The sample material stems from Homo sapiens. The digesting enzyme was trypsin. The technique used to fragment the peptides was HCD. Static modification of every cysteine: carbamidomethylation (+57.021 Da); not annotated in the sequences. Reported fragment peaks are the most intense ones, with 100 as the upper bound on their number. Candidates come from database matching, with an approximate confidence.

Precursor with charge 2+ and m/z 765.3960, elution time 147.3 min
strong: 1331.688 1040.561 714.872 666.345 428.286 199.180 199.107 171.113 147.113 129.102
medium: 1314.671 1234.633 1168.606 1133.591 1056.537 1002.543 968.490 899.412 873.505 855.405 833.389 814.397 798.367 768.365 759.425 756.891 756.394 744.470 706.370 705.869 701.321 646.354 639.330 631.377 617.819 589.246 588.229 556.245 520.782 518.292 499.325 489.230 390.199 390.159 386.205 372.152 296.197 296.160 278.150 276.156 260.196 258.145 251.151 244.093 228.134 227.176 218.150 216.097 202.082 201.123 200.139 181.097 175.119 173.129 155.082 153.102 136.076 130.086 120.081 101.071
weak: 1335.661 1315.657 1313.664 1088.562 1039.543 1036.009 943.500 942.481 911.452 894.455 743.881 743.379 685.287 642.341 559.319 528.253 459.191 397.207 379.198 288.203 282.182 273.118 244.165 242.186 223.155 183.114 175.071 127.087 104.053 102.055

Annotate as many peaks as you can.
102.06	E immonium
104.05	M immonium
129.10	y1-H2O
130.09	y1-NH3
147.11	y1
171.11	a2
181.10	b2-H2O
199.11	b2
199.18	IL-CO internal
216.10	NE-CO internal
227.18	IL internal
242.19	LK internal
244.09	NE internal
258.15	y2-H2O
276.16	y2
278.15	b3-H2O
296.16	b3
379.20	b4-H2O
390.20	y3
397.21	b4
459.19	PTME internal
518.29	y4
528.25	b5
556.25	PPTME internal
588.23	PTMEE internal
617.82	y10++
631.38	y5
666.35	y11++
685.29	PPTMEE internal
701.32	PTMEEI internal
705.87	y12-H2O++
706.37	y12-NH3++
714.87	y12++
744.47	y6
756.39	precursor-H2O++
756.89	precursor-NH3++
873.51	y7
899.41	b8
1002.54	y8
1133.59	y9
1234.63	y10
1313.66	y11-H2O
1314.67	y11-NH3
1331.69	y11

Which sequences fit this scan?
TPPTMEEILKNEK - 99%